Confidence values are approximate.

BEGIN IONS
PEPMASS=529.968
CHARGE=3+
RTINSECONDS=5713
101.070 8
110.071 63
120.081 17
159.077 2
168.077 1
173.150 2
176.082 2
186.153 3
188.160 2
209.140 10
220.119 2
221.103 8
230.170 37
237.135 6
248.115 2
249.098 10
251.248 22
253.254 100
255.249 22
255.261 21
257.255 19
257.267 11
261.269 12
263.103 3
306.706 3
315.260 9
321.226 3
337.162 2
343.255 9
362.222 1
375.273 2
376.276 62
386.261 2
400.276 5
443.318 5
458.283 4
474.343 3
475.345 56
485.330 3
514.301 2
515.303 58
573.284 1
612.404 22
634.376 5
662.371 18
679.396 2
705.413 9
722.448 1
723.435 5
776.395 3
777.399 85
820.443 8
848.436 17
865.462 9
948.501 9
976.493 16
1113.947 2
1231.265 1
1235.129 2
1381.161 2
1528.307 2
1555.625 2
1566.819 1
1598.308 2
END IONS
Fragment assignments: {"y1": 376.276, "y2": 475.345, "y3": 612.404, "y3(2+)": 306.706, "b1": 343.255, "b2": 400.276, "b3": 515.303, "b4": 662.371, "b5": 777.399, "b6": 848.436, "b7": 976.493, "y4-H2O": 722.448, "y4-NH3": 723.435, "y4-NH3(2+)": 362.222, "a1": 315.260, "a4": 634.376, "a6": 820.443, "a7": 948.501, "internal-HV-CO": 209.140, "internal-HV": 237.135, "internal-DF": 263.103, "internal-AQH": 337.162, "imm. Q": 101.070, "imm. H": 110.071, "imm. F": 120.081, "cleaved tag": 230.170}
Putative peptide: (tmt)-IGDFDAQHVK(tmt) (prob. 99%)
PTMs: a TMT 6/10/11-plex tag on the N-terminus and a TMT 6/10/11-plex tag on K10
Elemental formula: C66[13C]8H116N16[15N]2O20
Cleavages seen: 9 of 9
Precursor neutral mass: 1586.882 Da

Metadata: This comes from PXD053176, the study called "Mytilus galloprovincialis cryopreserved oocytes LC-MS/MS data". Sample species: Mytilus galloprovincialis. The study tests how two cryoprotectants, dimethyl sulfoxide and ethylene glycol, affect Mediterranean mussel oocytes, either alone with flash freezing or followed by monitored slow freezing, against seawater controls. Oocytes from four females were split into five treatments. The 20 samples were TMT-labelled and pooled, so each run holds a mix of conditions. Sample details: material: oocytes; multiplexed conditions: seawater control, DMSO 1.5 M, ethylene glycol 1.5 M, each cryoprotectant with flash freezing or monitored slow freezing; fraction: 4. Protein digestion was performed with trypsin. MS/MS acquired on LTQ Orbitrap Elite.